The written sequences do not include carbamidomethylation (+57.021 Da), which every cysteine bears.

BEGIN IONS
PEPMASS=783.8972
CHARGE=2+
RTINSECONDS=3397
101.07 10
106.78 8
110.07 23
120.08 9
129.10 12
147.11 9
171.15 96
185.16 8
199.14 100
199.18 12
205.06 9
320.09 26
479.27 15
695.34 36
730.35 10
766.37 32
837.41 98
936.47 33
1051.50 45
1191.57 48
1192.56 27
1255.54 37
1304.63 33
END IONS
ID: VVIGM(ox)DVAASEFFR(+10) (prob. 0.99)
Mods: oxidation on M5 and a heavy SILAC label on R14
Elemental formula: C64[13C]6H109N13[15N]4O21S
Calculated monoisotopic mass: 1565.7787 Da
Mass error: +0.7 ppm
Bonds covered: 8 of 13
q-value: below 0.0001
Neutral mass: 1565.780 Da
Order not shown by the fragments: G4-M5, S10-E11, F12-R14
Peak identities: immonium F = 120.08, a2 = 171.15, b2 = 199.14, int(GM(ox)) = 205.06, int(GM(ox)D) = 320.09, y3 = 479.27, y5 = 695.34, y6 = 766.37, y7 = 837.41, y8 = 936.47, y9 = 1051.50, y11-CH4SO = 1191.57, y11 = 1255.54

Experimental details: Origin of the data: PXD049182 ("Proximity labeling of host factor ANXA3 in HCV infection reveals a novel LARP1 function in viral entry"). Sample details: organism: Homo sapiens; hepatitis C virus; strain: Huh7.5; material: cell lysate streptavidin pull-down; extract: biotinylated proteins, streptavidin enrichment, in-gel trypsin digest. Proteins were subjected to digestion with trypsin. Instrument and fragmentation method: Q Exactive, HCD.